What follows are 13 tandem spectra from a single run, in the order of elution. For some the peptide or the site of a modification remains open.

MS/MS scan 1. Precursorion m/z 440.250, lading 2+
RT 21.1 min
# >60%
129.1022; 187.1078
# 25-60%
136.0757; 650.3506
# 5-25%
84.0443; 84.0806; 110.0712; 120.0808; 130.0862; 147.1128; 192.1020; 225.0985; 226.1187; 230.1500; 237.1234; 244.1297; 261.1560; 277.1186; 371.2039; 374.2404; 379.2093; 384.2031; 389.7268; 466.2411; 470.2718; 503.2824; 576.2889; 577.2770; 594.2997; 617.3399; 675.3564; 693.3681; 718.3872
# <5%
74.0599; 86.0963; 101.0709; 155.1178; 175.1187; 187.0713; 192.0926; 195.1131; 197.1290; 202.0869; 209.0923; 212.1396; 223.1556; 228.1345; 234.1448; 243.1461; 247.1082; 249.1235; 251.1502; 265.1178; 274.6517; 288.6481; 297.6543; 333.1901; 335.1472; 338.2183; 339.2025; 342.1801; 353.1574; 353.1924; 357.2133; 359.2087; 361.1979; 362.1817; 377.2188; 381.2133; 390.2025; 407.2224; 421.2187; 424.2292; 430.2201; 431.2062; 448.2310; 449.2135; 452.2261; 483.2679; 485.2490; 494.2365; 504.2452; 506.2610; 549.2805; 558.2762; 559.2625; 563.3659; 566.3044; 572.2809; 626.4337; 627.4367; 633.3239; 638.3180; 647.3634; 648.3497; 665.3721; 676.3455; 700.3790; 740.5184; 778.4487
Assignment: TKFELNK
Estimated probability: 99%
PTMs: none | Calculated monoisotopic mass: 878.4862 Da | Bonds covered: 6 of 6 | Residues the ladder does not order: none
Labelled peaks:
147.1128  y1
261.1560  y2
374.2404  y3
503.2824  y4
650.3506  y5
778.4487  y6
389.7268  y6 2+
230.1500  b2
377.2188  b3
506.2610  b4
129.1022  y1-H2O
130.0862  y1-NH3
243.1461  y2-H2O
244.1297  y2-NH3
357.2133  y3-NH3
633.3239  y5-NH3
381.2133  y6-NH3 2+
212.1396  b2-H2O
359.2087  b3-H2O
74.0599  a1
84.0443  E-H2O immonium
84.0806  K-NH3 immonium
86.0963  L/I immonium
120.0808  F immonium
Likely also present: YTFVHSK, charge 2, m/z 441.23; its peaks: y2 234.1448, b2 265.1178, y3 371.2039, y4 470.2718, y5 617.3399, y6 718.3872

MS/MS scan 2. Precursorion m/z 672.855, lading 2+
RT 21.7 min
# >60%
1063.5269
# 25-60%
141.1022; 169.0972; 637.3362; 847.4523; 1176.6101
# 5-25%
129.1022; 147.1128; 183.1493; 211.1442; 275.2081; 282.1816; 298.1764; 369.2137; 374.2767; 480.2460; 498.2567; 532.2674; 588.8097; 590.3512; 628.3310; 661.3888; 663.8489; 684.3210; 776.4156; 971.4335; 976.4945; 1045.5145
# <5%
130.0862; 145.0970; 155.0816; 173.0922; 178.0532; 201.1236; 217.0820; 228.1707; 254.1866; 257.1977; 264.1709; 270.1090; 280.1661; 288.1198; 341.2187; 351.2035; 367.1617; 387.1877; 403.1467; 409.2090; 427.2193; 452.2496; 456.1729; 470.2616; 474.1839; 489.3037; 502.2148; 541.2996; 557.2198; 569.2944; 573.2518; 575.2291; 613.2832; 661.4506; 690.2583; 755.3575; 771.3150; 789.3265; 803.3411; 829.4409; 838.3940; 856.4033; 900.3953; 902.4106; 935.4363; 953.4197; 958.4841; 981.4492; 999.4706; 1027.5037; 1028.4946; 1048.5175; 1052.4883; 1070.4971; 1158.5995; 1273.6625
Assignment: APISEADATDVKK
Estimated probability: 99%
PTMs: none | Calculated monoisotopic mass: 1343.6933 Da | Bonds covered: 12 of 12 | Residues the ladder does not order: none
Labelled peaks:
147.1128  y1
275.2081  y2
374.2767  y3
489.3037  y4
590.3512  y5
661.3888  y6
776.4156  y7
847.4523  y8
976.4945  y9
1063.5269  y10
532.2674  y10 2+
1176.6101  y11
588.8097  y11 2+
1273.6625  y12
637.3362  y12 2+
169.0972  b2
282.1816  b3
369.2137  b4
498.2567  b5
569.2944  b6
684.3210  b7
755.3575  b8
856.4033  b9
971.4335  b10
1070.4971  b11
129.1022  y1-H2O
130.0862  y1-NH3
257.1977  y2-H2O
829.4409  y8-H2O
958.4841  y9-H2O
1045.5145  y10-H2O
1158.5995  y11-H2O
628.3310  y12-H2O 2+
264.1709  b3-H2O
351.2035  b4-H2O
480.2460  b5-H2O
838.3940  b9-H2O
953.4197  b10-H2O
1052.4883  b11-H2O
141.1022  a2
254.1866  a3
341.2187  a4
470.2616  a5
541.2996  a6
663.8489  parent-H2O 2+
145.0970  int AT-CO
155.0816  int AT-H2O
173.0922  int AT
183.1493  int PI-CO
201.1236  int IS
211.1442  int PI
217.0820  int SE
228.1707  int VK
270.1090  int SEA-H2O
280.1661  int PIS-H2O
288.1198  int SEA
298.1764  int PIS
387.1877  int ATDV
403.1467  int SEAD
427.2193  int PISE
613.2832  int PISEAD

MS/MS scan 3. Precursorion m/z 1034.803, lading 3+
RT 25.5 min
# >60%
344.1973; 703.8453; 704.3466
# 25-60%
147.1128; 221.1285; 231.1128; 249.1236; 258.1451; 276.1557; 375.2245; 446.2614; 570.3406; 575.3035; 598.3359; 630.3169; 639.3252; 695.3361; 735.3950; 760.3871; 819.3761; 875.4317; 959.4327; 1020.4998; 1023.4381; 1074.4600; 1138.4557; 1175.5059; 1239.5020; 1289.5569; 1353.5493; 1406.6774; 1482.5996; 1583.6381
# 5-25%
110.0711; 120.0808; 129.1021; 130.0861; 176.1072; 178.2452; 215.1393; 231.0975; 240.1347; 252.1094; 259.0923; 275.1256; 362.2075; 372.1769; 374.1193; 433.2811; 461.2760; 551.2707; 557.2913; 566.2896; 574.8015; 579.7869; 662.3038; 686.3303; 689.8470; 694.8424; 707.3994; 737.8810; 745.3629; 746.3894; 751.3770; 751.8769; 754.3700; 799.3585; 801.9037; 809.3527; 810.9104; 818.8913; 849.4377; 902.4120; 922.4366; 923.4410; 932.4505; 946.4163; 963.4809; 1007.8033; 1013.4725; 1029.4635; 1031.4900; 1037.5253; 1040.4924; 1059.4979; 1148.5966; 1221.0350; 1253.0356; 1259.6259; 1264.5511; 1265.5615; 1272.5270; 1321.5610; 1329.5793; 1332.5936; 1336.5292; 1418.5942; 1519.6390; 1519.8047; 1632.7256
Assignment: FTIVHHNNGKEEITENTDGM(ox)DEEAVEK
Estimated probability: 99%
PTMs: oxidation on M20 | Calculated monoisotopic mass: 3101.3884 Da | Bonds covered: 24 of 26 | Residues the ladder does not order: F1-T2, G19-M20
Labelled peaks:
147.1128  y1
276.1557  y2
375.2245  y3
446.2614  y4
575.3035  y5
704.3466  y6
819.3761  y7
1023.4381  y9
1138.4557  y10
1239.5020  y11
1353.5493  y12
1482.5996  y13
1583.6381  y14
1253.0356  y22 2+
1321.5610  y23 2+
249.1236  b2
362.2075  b3
461.2760  b4
598.3359  b5
735.3950  b6
849.4377  b7
963.4809  b8
1020.4998  b9
1148.5966  b10
574.8015  b10 2+
639.3252  b11 2+
1406.6774  b12
703.8453  b12 2+
760.3871  b13 2+
810.9104  b14 2+
875.4317  b15 2+
932.4505  b16 2+
1040.4924  b18 2+
1264.5511  b22 2+
129.1021  y1-H2O
130.0861  y1-NH3
258.1451  y2-H2O
557.2913  y5-H2O
686.3303  y6-H2O
902.4120  y8-CH4SO
959.4327  y9-CH4SO
1074.4600  y10-CH4SO
1289.5569  y12-CH4SO
1336.5292  y12-NH3
1418.5942  y13-CH4SO
1519.6390  y14-CH4SO
1632.7256  y15-CH4SO
1175.5059  y21-H2O 2+
1221.0350  y22-CH4SO 2+
231.1128  b2-H2O
344.1973  b3-H2O
566.2896  b10-NH3 2+
1259.6259  b11-H2O
630.3169  b11-H2O 2+
694.8424  b12-H2O 2+
695.3361  b12-NH3 2+
751.3770  b13-H2O 2+
751.8769  b13-NH3 2+
801.9037  b14-H2O 2+
923.4410  b16-H2O 2+
1031.4900  b18-H2O 2+
221.1285  a2
433.2811  a4
570.3406  a5
707.3994  a6
1013.4725  parent-CH4SO 3+
215.1393  int TI
231.0975  int TE
252.1094  int HN
259.0923  int EE
275.1256  int HH
372.1769  int EEI
374.1193  int DEE
110.0711  H immonium
120.0808  F immonium

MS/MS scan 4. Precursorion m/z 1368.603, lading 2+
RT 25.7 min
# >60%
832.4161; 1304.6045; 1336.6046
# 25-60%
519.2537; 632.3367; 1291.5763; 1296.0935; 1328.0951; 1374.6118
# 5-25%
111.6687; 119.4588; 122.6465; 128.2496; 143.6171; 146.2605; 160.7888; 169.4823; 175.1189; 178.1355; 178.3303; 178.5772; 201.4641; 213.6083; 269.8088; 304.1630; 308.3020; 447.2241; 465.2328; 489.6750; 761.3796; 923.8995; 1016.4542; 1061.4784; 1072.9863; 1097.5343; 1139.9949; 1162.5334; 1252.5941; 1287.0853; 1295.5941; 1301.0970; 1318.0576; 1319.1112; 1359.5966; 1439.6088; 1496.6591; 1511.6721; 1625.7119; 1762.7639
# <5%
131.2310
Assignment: LTYSINAM(ox)HNHM(ox)ETNDAEITNER
Estimated probability: 90%
PTMs: oxidation on M8 and oxidation on M12 | Calculated monoisotopic mass: 2735.1915 Da | Bonds covered: 10 of 22 | Residues the ladder does not order: L1-S4, I5-M12, N15-D16, T20-N21
Labelled peaks:
175.1189  y1
304.1630  y2
519.2537  y4
632.3367  y5
761.3796  y6
832.4161  y7
1061.4784  y9
1162.5334  y10
1291.5763  y11
465.2328  b4
1374.6118  y12-CH4SO
1511.6721  y13-CH4SO
1625.7119  y14-CH4SO
1762.7639  y15-CH4SO
447.2241  b4-H2O
1097.5343  b10-CH4SO
1336.6046  parent-CH4SO 2+
1359.5966  parent-H2O 2+

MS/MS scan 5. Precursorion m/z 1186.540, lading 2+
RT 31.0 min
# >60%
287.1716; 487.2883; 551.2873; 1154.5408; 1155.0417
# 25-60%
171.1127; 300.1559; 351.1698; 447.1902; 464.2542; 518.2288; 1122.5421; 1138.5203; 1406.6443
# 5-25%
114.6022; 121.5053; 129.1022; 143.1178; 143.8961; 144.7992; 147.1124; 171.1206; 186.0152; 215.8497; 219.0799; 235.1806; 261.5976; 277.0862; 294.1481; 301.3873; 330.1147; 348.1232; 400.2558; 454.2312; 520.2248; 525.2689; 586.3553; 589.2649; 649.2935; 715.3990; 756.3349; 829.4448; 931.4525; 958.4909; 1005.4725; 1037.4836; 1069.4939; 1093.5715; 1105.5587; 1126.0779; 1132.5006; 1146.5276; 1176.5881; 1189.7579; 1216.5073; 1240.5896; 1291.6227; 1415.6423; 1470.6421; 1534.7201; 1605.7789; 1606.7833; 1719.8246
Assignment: AVEM(ox)AANAKDDAFENEVSIGM(ox)K
Estimated probability: 99%
PTMs: oxidation on M4 and oxidation on M21 | Calculated monoisotopic mass: 2371.0672 Da | Bonds covered: 12 of 21 | Residues the ladder does not order: A1-V2, N7-K9, A12-V17
Labelled peaks:
147.1124  y1
294.1481  y2
351.1698  y3
464.2542  y4
551.2873  y5
1240.5896  y11
1470.6421  y13
171.1127  b2
300.1559  b3
447.1902  b4
518.2288  b5
589.2649  b6
1132.5006  b11
129.1022  y1-H2O
287.1716  y3-CH4SO
400.2558  y4-CH4SO
487.2883  y5-CH4SO
586.3553  y6-CH4SO
715.3990  y7-CH4SO
829.4448  y8-CH4SO
958.4909  y9-CH4SO
1105.5587  y10-CH4SO
1176.5881  y11-CH4SO
1291.6227  y12-CH4SO
1406.6443  y13-CH4SO
1605.7789  y15-CH4SO
1719.8246  y16-CH4SO
454.2312  b5-CH4SO
525.2689  b6-CH4SO
756.3349  b8-H2O
1415.6423  b14-CH4SO
143.1178  a2
1154.5408  parent-CH4SO 2+
330.1147  int EM(ox)A-H2O
348.1232  int EM(ox)A
1155.0417  parent-CH4SO 2+ iso1
1606.7833  y15-CH4SO iso1

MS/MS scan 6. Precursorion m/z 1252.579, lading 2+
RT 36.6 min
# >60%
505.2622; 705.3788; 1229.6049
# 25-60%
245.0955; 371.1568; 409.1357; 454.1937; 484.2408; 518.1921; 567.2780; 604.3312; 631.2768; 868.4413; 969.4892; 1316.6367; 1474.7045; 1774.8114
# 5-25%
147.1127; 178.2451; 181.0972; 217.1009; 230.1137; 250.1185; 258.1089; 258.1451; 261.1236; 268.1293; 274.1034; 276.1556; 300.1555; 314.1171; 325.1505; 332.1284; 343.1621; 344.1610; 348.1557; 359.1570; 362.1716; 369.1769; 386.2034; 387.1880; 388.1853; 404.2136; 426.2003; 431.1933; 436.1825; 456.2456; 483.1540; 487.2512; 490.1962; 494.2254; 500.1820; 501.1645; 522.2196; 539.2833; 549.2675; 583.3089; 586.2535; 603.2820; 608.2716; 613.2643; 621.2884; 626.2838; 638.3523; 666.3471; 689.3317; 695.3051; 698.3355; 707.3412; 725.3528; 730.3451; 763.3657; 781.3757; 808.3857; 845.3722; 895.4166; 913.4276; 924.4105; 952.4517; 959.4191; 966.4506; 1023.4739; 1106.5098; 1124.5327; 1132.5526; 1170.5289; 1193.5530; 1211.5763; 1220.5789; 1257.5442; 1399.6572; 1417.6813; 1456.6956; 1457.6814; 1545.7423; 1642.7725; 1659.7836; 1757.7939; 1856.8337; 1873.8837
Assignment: M(ox)PSGEIVDNAGTSPYTYTVTQEK
Estimated probability: 99%
PTMs: oxidation on M1 | Calculated monoisotopic mass: 2503.1425 Da | Bonds covered: 20 of 22 | Residues the ladder does not order: M1-P2, G4-E5
Labelled peaks:
147.1127  y1
276.1556  y2
404.2136  y3
505.2622  y4
604.3312  y5
705.3788  y6
868.4413  y7
969.4892  y8
1132.5526  y9
1229.6049  y10
1316.6367  y11
1417.6813  y12
1474.7045  y13
1545.7423  y14
1659.7836  y15
1774.8114  y16
1873.8837  y17
245.0955  b2
332.1284  b3
518.1921  b5
631.2768  b6
730.3451  b7
845.3722  b8
959.4191  b9
258.1451  y2-H2O
386.2034  y3-H2O
387.1880  y3-NH3
487.2512  y4-H2O
1456.6956  y13-H2O
1457.6814  y13-NH3
1642.7725  y15-NH3
1757.7939  y16-NH3
181.0972  b2-CH4SO
268.1293  b3-CH4SO
314.1171  b3-H2O
325.1505  b4-CH4SO
454.1937  b5-CH4SO
500.1820  b5-H2O
567.2780  b6-CH4SO
613.2643  b6-H2O
666.3471  b7-CH4SO
781.3757  b8-CH4SO
895.4166  b9-CH4SO
966.4506  b10-CH4SO
1023.4739  b11-CH4SO
1257.5442  b13-H2O
217.1009  a2
490.1962  a5
603.2820  a6
1220.5789  parent-CH4SO 2+
230.1137  int TQ
258.1089  int QE
261.1236  int PY
274.1034  int SGE
300.1555  int GEI
343.1621  int GTSP
344.1610  int PYT-H2O
348.1557  int SPY
359.1570  int TQE
362.1716  int PYT
371.1568  int PSGE
484.2408  int PSGEI
583.3089  int PSGEIV
626.2838  int PYTYT
725.3528  int PYTYTV

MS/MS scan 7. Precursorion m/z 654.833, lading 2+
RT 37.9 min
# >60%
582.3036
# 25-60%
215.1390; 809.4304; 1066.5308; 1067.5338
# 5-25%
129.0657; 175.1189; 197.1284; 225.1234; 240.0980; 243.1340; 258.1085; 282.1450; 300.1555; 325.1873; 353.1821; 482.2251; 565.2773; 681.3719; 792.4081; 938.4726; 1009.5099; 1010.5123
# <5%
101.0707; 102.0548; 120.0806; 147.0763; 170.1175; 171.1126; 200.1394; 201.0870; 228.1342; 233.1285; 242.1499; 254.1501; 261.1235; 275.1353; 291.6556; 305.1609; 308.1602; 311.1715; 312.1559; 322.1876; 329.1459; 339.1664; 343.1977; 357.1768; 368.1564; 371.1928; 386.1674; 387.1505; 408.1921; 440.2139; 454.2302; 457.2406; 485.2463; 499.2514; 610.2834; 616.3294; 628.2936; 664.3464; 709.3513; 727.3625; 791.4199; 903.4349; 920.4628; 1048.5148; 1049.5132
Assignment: EIGAEQVPYFR
Estimated probability: 99%
PTMs: none | Calculated monoisotopic mass: 1307.6510 Da | Bonds covered: 9 of 10 | Residues the ladder does not order: E1-I2
Labelled peaks:
175.1189  y1
322.1876  y2
485.2463  y3
582.3036  y4
681.3719  y5
809.4304  y6
938.4726  y7
1009.5099  y8
1066.5308  y9
243.1340  b2
300.1555  b3
371.1928  b4
628.2936  b6
727.3625  b7
305.1609  y2-NH3
565.2773  y4-NH3
664.3464  y5-NH3
792.4081  y6-NH3
920.4628  y7-H2O
1048.5148  y9-H2O
1049.5132  y9-NH3
225.1234  b2-H2O
282.1450  b3-H2O
353.1821  b4-H2O
482.2251  b5-H2O
610.2834  b6-H2O
709.3513  b7-H2O
102.0548  a1
215.1390  a2
343.1977  a4
129.0657  int GA
171.1126  int IG
197.1284  int VP
200.1394  int QV-CO
201.0870  int AE
228.1342  int QV
233.1285  int PY-CO
240.0980  int EQ-H2O
242.1499  int IGA
258.1085  int EQ
261.1235  int PY
325.1873  int QVP
329.1459  int AEQ
339.1664  int EQV-H2O
357.1768  int EQV
386.1674  int GAEQ
408.1921  int PYF
454.2302  int EQVP
101.0707  Q immonium
120.0806  F immonium
1010.5123  y8 iso1
1067.5338  y9 iso1

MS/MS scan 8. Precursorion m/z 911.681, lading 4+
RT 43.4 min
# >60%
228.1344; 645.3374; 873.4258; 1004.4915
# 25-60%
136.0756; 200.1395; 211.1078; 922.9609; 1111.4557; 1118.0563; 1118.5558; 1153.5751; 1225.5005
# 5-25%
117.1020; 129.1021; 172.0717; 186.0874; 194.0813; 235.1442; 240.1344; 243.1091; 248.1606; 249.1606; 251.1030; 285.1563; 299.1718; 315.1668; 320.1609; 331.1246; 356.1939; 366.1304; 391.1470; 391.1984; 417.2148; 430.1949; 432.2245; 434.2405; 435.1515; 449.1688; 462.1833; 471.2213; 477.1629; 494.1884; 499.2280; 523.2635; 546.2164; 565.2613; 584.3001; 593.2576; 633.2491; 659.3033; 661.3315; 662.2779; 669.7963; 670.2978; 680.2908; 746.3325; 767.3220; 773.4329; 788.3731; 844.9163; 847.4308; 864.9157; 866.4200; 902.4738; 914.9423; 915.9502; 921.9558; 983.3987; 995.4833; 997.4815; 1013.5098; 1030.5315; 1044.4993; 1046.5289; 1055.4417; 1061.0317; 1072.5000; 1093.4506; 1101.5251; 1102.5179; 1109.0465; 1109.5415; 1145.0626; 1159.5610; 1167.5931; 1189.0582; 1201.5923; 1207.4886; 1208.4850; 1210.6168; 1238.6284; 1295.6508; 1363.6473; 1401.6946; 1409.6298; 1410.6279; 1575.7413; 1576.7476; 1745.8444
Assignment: IQSDYSSTDAGNLANLYVGLC(cam)YAHQEKPNWTK
Estimated probability: 90%
PTMs: carbamidomethylation on C21 | Calculated monoisotopic mass: 3642.7049 Da | Bonds covered: 12 of 31 | Residues the ladder does not order: I1-L16, G19-C21, P28-N29, T31-K32
Labelled peaks:
248.1606  y2
434.2405  y3
645.3374  y5
773.4329  y6
902.4738  y7
1030.5315  y8
1167.5931  y9
584.3001  y9 2+
1238.6284  y10
1401.6946  y11
866.4200  y14 2+
915.9502  y15 2+
997.4815  y16 2+
129.1021  y1-H2O
417.2148  y3-NH3
1013.5098  y8-NH3
136.0756  Y immonium

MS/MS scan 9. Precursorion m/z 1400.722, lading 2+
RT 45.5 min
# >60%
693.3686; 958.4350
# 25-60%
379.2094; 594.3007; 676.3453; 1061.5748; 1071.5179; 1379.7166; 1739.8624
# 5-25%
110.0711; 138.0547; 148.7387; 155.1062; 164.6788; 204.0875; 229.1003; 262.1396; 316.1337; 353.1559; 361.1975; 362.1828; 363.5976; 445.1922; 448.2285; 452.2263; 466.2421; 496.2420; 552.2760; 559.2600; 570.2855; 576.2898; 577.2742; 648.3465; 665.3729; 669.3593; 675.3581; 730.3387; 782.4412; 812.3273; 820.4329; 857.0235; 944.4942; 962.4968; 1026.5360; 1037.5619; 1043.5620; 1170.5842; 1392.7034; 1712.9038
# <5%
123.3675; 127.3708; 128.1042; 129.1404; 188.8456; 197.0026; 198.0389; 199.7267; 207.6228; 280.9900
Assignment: QLHSQVPATVPANSSIVLPMSFYADK
Estimated probability: 90%
PTMs: none | Calculated monoisotopic mass: 2799.4266 Da | Bonds covered: 12 of 25 | Residues the ladder does not order: Q1-H3, P7-T9, P11-I16, P19-M20, S21-F22, Y23-A24, D25-K26
Labelled peaks:
262.1396  y2
496.2420  y4
730.3387  y6
958.4350  y8
1071.5179  y9
1170.5842  y10
1739.8624  y16
379.2094  b3
466.2421  b4
594.3007  b5
693.3686  b6
962.4968  b9
1061.5748  b10
361.1975  b3-H2O
362.1828  b3-NH3
448.2285  b4-H2O
576.2898  b5-H2O
577.2742  b5-NH3
675.3581  b6-H2O
676.3453  b6-NH3
944.4942  b9-H2O
1043.5620  b10-H2O
1712.9038  b17-NH3
665.3729  a6
229.1003  int PM
316.1337  int PMS
353.1559  int HSQ
452.2263  int HSQV
570.2855  int PANSSI
110.0711  H immonium

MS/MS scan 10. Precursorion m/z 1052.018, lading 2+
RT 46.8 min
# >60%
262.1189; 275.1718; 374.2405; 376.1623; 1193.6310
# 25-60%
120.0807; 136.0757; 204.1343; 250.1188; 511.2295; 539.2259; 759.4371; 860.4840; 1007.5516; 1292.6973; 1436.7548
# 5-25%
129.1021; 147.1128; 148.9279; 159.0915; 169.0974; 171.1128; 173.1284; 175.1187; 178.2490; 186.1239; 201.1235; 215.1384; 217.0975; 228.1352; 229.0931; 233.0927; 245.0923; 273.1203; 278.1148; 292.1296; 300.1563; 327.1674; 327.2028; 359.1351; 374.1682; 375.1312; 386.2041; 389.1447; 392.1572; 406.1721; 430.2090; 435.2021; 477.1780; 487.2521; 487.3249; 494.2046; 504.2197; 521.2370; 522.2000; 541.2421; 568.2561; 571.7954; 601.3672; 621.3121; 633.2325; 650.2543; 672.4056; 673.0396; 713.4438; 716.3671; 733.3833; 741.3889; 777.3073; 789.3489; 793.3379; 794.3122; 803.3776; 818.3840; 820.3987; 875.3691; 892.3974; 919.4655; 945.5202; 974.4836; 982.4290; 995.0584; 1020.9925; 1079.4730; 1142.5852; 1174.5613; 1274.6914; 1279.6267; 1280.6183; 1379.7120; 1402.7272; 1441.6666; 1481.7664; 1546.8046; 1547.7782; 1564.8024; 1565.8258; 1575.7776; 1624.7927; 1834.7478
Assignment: FNNYQGSVWFTSANIVAGK
Estimated probability: 99%
PTMs: none | Calculated monoisotopic mass: 2102.0221 Da | Bonds covered: 16 of 18 | Residues the ladder does not order: F1-N2, G6-S7
Labelled peaks:
147.1128  y1
204.1343  y2
275.1718  y3
374.2405  y4
487.3249  y5
601.3672  y6
672.4056  y7
759.4371  y8
860.4840  y9
1007.5516  y10
1193.6310  y11
1292.6973  y12
1436.7548  y14
1564.8024  y15
262.1189  b2
376.1623  b3
539.2259  b4
129.1021  y1-H2O
186.1239  y2-H2O
1274.6914  y12-H2O
1546.8046  y15-H2O
1547.7782  y15-NH3
245.0923  b2-NH3
359.1351  b3-NH3
522.2000  b4-NH3
650.2543  b5-NH3
794.3122  b7-NH3
892.3974  b8-H2O
511.2295  a4
171.1128  int VA
228.1352  int NI
229.0931  int NN
250.1188  int NY-CO
273.1203  int QGS
278.1148  int NY
292.1296  int YQ
327.2028  int NIV
374.1682  int TSAN
386.2041  int SANI
392.1572  int NNY
406.1721  int NYQ
430.2090  int GSVW
435.2021  int WFT
120.0807  F immonium
136.0757  Y immonium
159.0915  W immonium

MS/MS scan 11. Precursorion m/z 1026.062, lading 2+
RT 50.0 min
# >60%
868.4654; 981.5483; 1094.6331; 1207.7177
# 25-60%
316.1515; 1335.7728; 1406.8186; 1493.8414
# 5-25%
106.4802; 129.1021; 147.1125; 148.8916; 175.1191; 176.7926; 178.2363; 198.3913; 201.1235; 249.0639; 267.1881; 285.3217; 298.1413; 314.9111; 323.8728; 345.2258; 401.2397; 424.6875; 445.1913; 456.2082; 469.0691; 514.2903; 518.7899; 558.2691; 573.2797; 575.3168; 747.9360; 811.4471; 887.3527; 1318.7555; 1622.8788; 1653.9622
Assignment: ISDLESAQIIIGHVTEGLR
Estimated probability: 99%
PTMs: none | Calculated monoisotopic mass: 2050.1059 Da | Bonds covered: 14 of 18 | Residues the ladder does not order: I1-S2, H13-V14, T15-E16, G17-L18
Labelled peaks:
175.1191  y1
345.2258  y3
575.3168  y5
811.4471  y7
868.4654  y8
981.5483  y9
1094.6331  y10
1207.7177  y11
1335.7728  y12
1406.8186  y13
1493.8414  y14
1622.8788  y15
201.1235  b2
316.1515  b3
558.2691  b5
1318.7555  y12-NH3
298.1413  b3-H2O
445.1913  int SDLE

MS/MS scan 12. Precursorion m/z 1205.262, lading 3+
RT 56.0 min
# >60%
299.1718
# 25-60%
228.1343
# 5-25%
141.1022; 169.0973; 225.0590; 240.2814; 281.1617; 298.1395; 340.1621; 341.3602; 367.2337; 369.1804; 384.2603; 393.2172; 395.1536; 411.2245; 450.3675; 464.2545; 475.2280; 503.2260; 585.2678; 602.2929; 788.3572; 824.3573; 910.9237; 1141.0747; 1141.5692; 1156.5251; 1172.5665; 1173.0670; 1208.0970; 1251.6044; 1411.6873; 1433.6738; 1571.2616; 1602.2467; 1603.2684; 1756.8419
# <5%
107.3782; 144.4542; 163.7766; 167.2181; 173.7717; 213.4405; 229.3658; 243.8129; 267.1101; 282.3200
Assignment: INALPAGNYVADAPAEIIVDMSHMQNEATLAM(ox)VK
Estimated probability: 60%
Labelled peaks:
393.2172  y3
464.2545  y4
1251.6044  y11
910.9237  y16 2+
1172.5665  y21 2+
1208.0970  y22 2+
228.1343  b2
299.1718  b3
1756.8419  y16-CH4SO
281.1617  b3-H2O
141.1022  int PA-CO
169.0973  int PA
298.1395  int PAE
340.1621  int PAGN
369.1804  int APAE
411.2245  int PAEI
503.2260  int PAGNY
602.2929  int PAGNYV
1173.0670  y21 2+ iso1

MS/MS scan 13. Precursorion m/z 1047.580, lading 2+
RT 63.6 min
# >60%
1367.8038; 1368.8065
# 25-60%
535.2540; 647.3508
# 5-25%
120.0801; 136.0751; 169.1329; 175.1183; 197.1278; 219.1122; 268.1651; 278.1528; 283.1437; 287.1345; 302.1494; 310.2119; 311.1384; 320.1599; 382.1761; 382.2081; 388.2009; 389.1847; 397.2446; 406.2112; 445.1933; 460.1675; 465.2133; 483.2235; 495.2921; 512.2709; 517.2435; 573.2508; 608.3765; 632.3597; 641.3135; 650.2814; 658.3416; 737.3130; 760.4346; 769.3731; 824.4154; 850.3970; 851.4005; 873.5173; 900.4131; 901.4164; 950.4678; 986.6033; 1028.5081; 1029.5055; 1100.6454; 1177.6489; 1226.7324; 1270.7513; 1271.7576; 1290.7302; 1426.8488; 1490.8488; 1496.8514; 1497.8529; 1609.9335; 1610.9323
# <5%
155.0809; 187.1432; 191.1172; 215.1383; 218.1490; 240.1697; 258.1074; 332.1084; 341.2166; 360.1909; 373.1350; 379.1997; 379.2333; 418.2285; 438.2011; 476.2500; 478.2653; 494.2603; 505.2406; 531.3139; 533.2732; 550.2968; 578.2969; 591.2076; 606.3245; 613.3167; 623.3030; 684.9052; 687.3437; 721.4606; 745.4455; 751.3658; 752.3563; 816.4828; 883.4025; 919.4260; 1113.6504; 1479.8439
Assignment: AFTGQVTVLTM(ox)LALTLAEAK
Estimated probability: 90%
PTMs: oxidation on M11 | Calculated monoisotopic mass: 2093.1442 Da | Bonds covered: 12 of 19 | Residues the ladder does not order: A1-F2, G4-Q5, T7-V8, T10-L12, A17-E18, A19-K20
Labelled peaks:
218.1490  y2
418.2285  y4
531.3139  y5
632.3597  y6
745.4455  y7
816.4828  y8
1177.6489  y11
1290.7302  y12
1490.8488  y14
219.1122  b2
320.1599  b3
505.2406  b5
1113.6504  y11-CH4SO
1226.7324  y12-CH4SO
1426.8488  y14-CH4SO
302.1494  b3-H2O
687.3437  b7-H2O
191.1172  a2
120.0801  F immonium
Likely also present: YFATLQPGINIIIPFIDR, charge 2, m/z 1046.09; its peaks: y1 175.1183, b2 311.1384, b3 382.1761, b4 483.2235, y4 550.2968, y5 647.3508, y6 760.4346, y7 873.5173, y8 986.6033, y9 1100.6454, y11 1270.7513, y12 1367.8038

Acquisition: Organism(s): Prevotella intermedia ATCC 25611 = DSM 20706. Recorded for this sample: strain: ATCC 25611. The protease used was trypsin. The experiment used Orbitrap Fusion Lumos as its mass spectrometer.